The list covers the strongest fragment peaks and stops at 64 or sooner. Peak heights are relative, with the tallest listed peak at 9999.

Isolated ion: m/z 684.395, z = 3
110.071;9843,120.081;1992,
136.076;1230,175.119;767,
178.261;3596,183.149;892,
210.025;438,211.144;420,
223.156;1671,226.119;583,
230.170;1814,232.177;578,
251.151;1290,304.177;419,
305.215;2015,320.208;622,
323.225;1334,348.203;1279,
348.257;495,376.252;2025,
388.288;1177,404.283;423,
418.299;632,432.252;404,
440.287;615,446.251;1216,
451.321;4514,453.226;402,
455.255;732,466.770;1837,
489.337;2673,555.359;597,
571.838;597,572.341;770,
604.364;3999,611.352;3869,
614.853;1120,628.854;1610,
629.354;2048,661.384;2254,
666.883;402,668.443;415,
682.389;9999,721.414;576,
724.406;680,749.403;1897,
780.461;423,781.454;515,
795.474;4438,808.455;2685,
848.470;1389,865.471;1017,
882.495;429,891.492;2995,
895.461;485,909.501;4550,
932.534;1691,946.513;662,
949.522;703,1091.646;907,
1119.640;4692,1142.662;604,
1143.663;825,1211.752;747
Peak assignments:
- y1 +K(+304.21), 451.32
- y2 +C(+57.02), 611.35
- y3 +A, 682.39
- y4 +I, 795.47
- y5 +H, 932.53
- y5++, 466.77
- y7 +PL, 1142.66
- y7++, 571.84
- y10++ +GFT, 724.41
- b1 +(+304.21)-A, 376.25
- b2 +L, 489.34
- b3 +N(+0.98), 604.36
- b4 +G, 661.38
- b5 +F, 808.46
- b6 +T, 909.50
- b8 +PL, 1119.64
- b9++ +H, 628.85
- b6-H2O, 891.49
- a1, 348.26
- a5, 780.46
- a8, 1091.65
- PL-CO internal, 183.15
- PL internal, 211.14
- LH-CO internal, 223.16
- LH internal, 251.15
- PLH internal, 348.20
- H immonium, 110.07
- F immonium, 120.08
- whole tag, 305.22
- y7++ iso1, 572.34
- b9++ iso1, 629.35
- y7 iso1, 1143.66
Sequence: (+304.21)-ALN(+0.98)GFTPLHIAC(+57.02)K(+304.21) (99%)
PTMs: a TMTpro tag on the N-terminus, deamidation on N3, carbamidomethylation on C12 and a TMTpro tag on K13
Formula: C81[13C]14H153N19[15N]4O24S
Calculated monoisotopic mass: 2050.1531 Da
Intensity explained: 74%
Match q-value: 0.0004
Order not shown by the fragments: P7-L8

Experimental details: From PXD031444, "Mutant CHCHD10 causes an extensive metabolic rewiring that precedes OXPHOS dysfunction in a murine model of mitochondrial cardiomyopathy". Taxonomy: Mus musculus. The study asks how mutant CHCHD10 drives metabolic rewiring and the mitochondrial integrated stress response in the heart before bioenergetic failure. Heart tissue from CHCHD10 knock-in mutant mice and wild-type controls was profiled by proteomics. Conditions of this sample: material: heart. Proteins were digested with trypsin. The spectra come from Orbitrap Fusion Lumos, and fragmentation was by HCD.